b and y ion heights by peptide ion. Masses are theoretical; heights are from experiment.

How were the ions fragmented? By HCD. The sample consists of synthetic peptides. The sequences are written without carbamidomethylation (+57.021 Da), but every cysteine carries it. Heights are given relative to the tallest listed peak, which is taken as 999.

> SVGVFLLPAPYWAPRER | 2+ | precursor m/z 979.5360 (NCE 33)
175.119	231	y1
187.108	66	b2
244.129	266	b3
304.162	176	y2
343.198	199	b4
490.266	151	b5
537.778	91	y8++
557.315	115	y4
603.350	125	b6
621.823	461	y10++
628.353	60	y5
678.365	147	y11++
716.434	45	b7
734.907	88	y12++
808.441	166	y13++
814.432	42	y6
857.975	43	y14++
886.486	166	y15++
936.020	12	y16++
977.495	10	y7
1074.548	161	y8
1145.585	54	y9
1242.638	999	y10
1355.722	158	y11
1401.757	52	b13
1468.806	48	y12
1615.874	30	y13
1783.953	16	b16

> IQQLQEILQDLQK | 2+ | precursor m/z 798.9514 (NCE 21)
147.113	226	y1
242.150	999	b2
275.171	229	y2
370.208	812	b3
388.255	168	y3
483.293	437	b4
503.282	558	y4
557.809	12	y9++
611.351	262	b5
631.341	563	y5
678.380	577	y11++
740.394	284	b6
742.409	259	y12++
744.425	699	y6
853.478	376	b7
857.509	331	y7
966.562	218	b8
986.552	400	y8
1094.620	149	b9
1114.610	453	y9
1209.647	83	b10
1227.694	333	y10
1322.731	74	b11
1355.753	495	y11
1450.790	76	b12
1483.812	3	y12

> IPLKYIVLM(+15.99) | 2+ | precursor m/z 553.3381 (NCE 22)
166.053	418	y1
211.144	80	b2
279.137	231	y2
324.228	29	b3
378.206	84	y3
452.323	18	b4
470.815	19	b8++
496.796	999	y8++
728.471	73	b6
782.448	48	y6
827.539	246	b7
895.532	141	y7
940.623	329	b8
992.585	206	y8